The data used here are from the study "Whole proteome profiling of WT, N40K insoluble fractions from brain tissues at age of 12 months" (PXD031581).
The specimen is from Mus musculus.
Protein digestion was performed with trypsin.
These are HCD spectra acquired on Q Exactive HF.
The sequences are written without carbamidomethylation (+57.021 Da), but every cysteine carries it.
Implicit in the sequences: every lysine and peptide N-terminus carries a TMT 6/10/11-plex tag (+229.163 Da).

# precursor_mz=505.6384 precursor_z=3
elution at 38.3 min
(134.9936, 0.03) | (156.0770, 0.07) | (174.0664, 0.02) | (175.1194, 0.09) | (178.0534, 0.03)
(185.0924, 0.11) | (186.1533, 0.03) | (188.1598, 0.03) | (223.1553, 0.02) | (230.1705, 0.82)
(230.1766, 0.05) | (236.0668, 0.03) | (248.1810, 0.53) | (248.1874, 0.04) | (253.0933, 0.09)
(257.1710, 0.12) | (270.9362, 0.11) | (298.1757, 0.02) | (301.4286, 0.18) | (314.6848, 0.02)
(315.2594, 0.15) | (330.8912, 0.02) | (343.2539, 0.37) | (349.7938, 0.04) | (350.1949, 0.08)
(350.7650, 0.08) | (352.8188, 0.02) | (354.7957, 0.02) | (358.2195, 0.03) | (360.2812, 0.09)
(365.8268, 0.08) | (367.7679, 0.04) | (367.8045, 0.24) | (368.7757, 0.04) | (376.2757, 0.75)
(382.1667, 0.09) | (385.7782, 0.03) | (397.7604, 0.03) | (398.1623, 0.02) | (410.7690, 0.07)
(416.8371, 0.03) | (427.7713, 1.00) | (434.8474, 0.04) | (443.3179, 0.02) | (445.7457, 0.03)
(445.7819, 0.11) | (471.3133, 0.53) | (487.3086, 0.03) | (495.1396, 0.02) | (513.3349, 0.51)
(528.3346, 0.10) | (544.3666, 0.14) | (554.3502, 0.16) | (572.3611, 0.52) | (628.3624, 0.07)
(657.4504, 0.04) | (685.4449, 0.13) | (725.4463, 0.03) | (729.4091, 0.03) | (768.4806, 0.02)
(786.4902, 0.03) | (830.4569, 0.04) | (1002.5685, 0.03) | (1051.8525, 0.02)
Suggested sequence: IQTLTTDHK
Match confidence: 0.99
Could also be: nothing close
Mods: only the fixed ones
Molecular formula: C61[13C]8H117N15[15N]2O20
Matched intensity: 55%
Backbone bonds with an ion: 8 of 8
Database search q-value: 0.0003
Observed mass: 1513.893 Da
Matched peaks:
230.1705  cleaved tag
376.2757  y1
471.3133  b2
572.3611  b3
513.3349  y2
343.2539  b1
554.3502  b3-H2O
315.2594  a1
544.3666  a3
685.4449  b4
257.1710  y2++
253.0933  internal DH
628.3624  y3
830.4569  y5
657.4504  a4
786.4902  b5
729.4091  y4
1002.5685  b7
443.3179  a2
314.6848  y3++
768.4806  b5-H2O